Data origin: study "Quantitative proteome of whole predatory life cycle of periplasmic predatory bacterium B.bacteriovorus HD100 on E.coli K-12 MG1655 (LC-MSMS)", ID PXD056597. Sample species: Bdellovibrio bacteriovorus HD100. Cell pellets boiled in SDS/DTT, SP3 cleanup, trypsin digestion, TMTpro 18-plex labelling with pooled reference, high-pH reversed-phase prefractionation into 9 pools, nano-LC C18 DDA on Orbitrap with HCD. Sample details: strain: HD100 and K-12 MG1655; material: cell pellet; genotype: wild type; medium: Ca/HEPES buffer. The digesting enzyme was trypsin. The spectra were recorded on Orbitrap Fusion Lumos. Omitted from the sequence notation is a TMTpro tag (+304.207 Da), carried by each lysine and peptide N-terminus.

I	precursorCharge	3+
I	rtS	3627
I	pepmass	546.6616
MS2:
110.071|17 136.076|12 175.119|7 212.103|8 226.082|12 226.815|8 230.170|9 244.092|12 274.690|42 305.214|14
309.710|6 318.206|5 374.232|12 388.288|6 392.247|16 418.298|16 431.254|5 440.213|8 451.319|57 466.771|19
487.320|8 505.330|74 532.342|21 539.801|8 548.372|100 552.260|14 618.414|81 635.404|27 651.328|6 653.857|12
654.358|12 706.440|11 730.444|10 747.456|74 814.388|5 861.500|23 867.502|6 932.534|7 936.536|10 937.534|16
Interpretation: SLLENAASPK (very strong)
PTMs: only the fixed ones
Chemical formula: C60[13C]14H126N14[15N]4O22
Monoisotopic mass: 1636.9645 Da
Mass error: -0.9 ppm
Explained intensity: 69%
Cleavages seen: 9 of 9
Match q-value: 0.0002
Protein match: Biopolymer transporter ExbD (Bd0418, Q6MQP2)
Position in protein: 4-13
Matched peaks: 226.082 [int(EN-H2O)]; 244.092 [int(EN)]; 274.690 [y2++]; 305.214 [cleaved tag]; 318.206 [y3++]; 392.247 [b1+]; 451.319 [y1+]; 487.320 [b2-H2O+]; 505.330 [b2+]; 548.372 [y2+]; 618.414 [b3+]; 635.404 [y3+]; 706.440 [y4+]; 747.456 [b4+]; 861.500 [b5+]; 932.534 [b6+]